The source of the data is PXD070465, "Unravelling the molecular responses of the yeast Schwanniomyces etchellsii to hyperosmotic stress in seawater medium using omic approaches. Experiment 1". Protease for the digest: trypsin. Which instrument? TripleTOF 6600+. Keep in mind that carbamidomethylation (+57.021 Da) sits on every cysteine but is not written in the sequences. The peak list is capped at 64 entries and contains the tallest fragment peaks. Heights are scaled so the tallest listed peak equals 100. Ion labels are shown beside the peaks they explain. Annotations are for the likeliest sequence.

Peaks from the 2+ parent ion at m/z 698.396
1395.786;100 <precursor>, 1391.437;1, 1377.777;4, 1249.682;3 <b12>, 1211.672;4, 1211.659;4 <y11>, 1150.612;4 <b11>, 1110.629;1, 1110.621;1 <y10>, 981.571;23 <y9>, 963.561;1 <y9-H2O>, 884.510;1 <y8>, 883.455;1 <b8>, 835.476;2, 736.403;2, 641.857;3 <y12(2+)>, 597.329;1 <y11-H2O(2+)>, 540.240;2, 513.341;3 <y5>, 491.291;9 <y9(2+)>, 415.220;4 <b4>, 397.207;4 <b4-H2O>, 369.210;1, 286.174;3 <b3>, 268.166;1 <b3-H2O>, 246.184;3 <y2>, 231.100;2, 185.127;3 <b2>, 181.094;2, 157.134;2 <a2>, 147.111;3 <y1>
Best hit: LATEPNEKPAVVK (prob. 99%)
Modifications: none
Molecular formula: C62H106N16O20
Intensity explained: 89%
Cleavages seen: 8 of 12
Order taken from the database: N6-K8, P9-V11